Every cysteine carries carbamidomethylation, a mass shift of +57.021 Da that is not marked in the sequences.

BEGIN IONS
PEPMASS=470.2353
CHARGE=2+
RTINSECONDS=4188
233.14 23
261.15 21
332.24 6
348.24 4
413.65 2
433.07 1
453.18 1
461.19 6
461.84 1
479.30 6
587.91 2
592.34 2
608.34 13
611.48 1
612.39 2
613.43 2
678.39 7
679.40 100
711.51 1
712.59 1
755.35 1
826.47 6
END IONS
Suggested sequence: LFAEMYR(+10)
Reliability: very high, 99%
Modifications: a heavy SILAC label on R7; Molecular formula: C37[13C]6H64N6[15N]4O11S; Monoisotopic mass: 938.4559 Da; Mass error: +0.1 ppm; Share of listed intensity explained: 87%; Bond coverage: 6 of 6; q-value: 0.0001; Neutral mass: 938.456 Da; Order not fixed by the main ion series: none
Assignments:
y2 348.24
y3 479.30
y4 608.34
y5 679.40
y6 826.47
b2 261.15
b3 332.24
b5 592.34
b6 755.35
a2 233.14

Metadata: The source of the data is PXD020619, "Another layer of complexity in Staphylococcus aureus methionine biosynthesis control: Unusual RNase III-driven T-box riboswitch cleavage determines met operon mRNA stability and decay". Sample organism: Staphylococcus aureus subsp. aureus str. Newman. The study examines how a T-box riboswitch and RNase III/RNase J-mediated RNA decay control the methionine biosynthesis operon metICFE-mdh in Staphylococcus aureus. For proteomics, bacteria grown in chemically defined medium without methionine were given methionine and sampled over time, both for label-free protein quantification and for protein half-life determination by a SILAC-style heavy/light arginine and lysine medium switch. Digest: trypsin. Fragmentation method: CID. Fragment m/z values are accurate only to about 0.5.